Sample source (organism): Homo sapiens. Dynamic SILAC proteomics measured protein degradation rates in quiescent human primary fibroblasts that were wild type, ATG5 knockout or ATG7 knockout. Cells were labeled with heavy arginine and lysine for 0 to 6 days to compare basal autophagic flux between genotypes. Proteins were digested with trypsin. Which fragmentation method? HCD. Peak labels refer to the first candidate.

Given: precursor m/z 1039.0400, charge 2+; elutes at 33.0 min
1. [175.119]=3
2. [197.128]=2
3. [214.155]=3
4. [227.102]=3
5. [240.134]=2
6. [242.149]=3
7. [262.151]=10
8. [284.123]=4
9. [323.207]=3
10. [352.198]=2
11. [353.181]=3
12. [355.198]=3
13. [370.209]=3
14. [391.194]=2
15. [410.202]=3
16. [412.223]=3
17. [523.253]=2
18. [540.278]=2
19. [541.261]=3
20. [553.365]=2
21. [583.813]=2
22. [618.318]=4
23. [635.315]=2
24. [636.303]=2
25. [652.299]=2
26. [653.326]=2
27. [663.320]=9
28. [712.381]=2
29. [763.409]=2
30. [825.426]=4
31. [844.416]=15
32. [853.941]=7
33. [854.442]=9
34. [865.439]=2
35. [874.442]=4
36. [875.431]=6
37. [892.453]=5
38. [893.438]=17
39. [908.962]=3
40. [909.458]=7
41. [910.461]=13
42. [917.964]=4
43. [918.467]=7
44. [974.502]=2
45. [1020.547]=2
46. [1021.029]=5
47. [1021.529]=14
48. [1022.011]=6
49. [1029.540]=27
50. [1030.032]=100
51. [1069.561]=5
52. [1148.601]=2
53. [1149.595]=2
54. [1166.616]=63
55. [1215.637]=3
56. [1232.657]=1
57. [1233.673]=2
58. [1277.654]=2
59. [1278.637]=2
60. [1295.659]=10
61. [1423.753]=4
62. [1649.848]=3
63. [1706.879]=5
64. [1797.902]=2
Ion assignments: y1 175.119, a2 214.155, int(PE) 227.102, b2 242.149, y2 262.151, int(GPE) 284.123, int(PPK) 323.207, b3-H2O 352.198, b3-NH3 353.181, int(PEK) 355.198, b3 370.209, y3 391.194, b4-NH3 410.202, y10++ 583.813, y5 618.318, b6-H2O 635.315, b6-NH3 636.303, b6 653.326, y12++ 712.381, b7-H2O 763.409, y14++ 825.426, y7 844.416, y15++ 853.941, y15++ iso1 854.442, b8-H2O 892.453, b8-NH3 893.438, y16-H2O++ 908.962, y16-NH3++ 909.458, b8 910.461, y16++ 917.964, y16++ iso1 918.467, y17++ 974.502, p-H2O++ 1029.540, p-NH3++ 1030.032, y9 1069.561, y10-H2O 1148.601, y10-NH3 1149.595, y10 1166.616, b11-NH3 1215.637, b11 1232.657, y11-H2O 1277.654, y11-NH3 1278.637, y11 1295.659, y12 1423.753, y14 1649.848, y15 1706.879, b16-NH3 1797.902
Sequence: QLQGPEKEPPKPEQVESR picked at isotope +1
Estimated confidence: 90%
Other contenders: none
PTMs: none
Elemental formula: C89H146N26O31
Explained intensity: 85%
Backbone bonds with an ion: 13 of 17
Neutral mass: 2076.065 Da (M+1 peak)
Order not shown by the fragments: P5-E6, P10-K11, P12-E13, Q14-V15